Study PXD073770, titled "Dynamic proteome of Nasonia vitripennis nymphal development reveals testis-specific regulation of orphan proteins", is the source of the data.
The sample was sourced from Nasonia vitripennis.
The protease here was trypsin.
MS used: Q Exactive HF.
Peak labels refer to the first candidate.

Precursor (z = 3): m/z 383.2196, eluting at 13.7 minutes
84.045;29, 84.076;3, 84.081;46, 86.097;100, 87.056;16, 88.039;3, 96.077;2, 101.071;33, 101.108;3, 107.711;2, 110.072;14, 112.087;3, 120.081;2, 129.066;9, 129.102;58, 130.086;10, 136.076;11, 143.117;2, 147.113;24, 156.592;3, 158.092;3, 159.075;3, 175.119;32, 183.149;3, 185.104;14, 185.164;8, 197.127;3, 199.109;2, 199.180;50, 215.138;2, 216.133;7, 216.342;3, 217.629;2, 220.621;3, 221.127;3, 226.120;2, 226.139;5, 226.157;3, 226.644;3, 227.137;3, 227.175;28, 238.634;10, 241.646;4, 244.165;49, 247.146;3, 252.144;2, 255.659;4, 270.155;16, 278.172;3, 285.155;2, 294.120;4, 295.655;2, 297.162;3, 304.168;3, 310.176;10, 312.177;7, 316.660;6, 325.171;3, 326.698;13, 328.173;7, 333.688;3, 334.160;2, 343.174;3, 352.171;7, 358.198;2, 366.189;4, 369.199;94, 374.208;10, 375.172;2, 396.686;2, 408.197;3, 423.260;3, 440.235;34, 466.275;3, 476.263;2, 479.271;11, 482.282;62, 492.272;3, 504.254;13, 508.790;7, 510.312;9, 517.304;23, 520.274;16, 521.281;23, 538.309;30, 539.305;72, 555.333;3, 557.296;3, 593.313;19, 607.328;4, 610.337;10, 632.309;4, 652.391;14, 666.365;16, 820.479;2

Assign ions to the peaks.
y1+ +R (175.119) | y2+ +H (312.177) | y2++ (156.592) | y3+ +G (369.199) | y3++ (185.104) | y4+ +I (482.282) | y4++ (241.646) | y5+ +Q (610.337) | y7+ +PI (820.479) | y9++ +GR (517.304) | b3+ +NGR (328.173) | b5+ +PI (538.309) | b6+ +Q (666.365) | b6++ (333.688) | y1-NH3+ (158.092) | y3-NH3+ (352.171) | y5-NH3+ (593.313) | y5-NH3++ (297.162) | y9-NH3++ (508.790) | b4-NH3+ (408.197) | b5-NH3+ (521.281) | b6-NH3++ (325.171) | a1+ (87.056) | a5+ (510.312) | immonium Q-NH3 (84.045) | immonium L/I (86.097) | immonium Q (101.071) | immonium H (110.072) | immonium R-NH3 (112.087)

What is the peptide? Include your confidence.
NGRPIQIGHR [0.99]

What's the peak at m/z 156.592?
The peak at m/z 156.592 is the ion y2++, which here means the last 2 residues (HR), charge 2+.

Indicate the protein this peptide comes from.
Titin (A0A7M7QQV0), residues 1453 to 1462 (other genes whose proteins hold it: 8).